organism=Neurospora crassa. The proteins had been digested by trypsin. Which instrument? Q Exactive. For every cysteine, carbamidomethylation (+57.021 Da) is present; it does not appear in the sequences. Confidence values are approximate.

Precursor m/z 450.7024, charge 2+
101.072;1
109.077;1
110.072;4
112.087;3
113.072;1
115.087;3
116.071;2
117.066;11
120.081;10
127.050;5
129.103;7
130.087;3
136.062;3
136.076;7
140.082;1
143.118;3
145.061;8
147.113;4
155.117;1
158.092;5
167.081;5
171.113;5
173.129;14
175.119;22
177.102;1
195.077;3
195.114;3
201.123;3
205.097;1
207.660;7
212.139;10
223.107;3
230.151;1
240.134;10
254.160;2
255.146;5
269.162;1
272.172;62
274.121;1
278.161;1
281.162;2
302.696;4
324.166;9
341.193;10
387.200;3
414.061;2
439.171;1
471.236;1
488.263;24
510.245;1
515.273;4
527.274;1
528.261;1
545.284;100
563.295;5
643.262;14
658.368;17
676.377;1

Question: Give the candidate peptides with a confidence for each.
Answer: GSLGFS[Phospho]PR (very high, 99%)

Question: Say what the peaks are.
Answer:
- y5-H3PO4, 545.284
- y2, 272.172
- y4-H3PO4, 488.263
- y1, 175.119
- y6-H3PO4, 658.368
- y5, 643.262
- internal SL-CO, 173.129
- a2, 117.066
- imm(F), 120.081
- y3-H3PO4, 341.193
- b3-H2O, 240.134
- b2, 145.061
- b2-H2O, 127.050
- internal LG, 171.113
- y1-NH3, 158.092
- y2-NH3, 255.146
- internal LG-CO, 143.118
- imm(R-NH3), 112.087
- internal SL, 201.123
- y2-H2O, 254.160
- y3, 439.171
- a3, 230.151
- internal GF-CO, 177.102
- internal GF, 205.097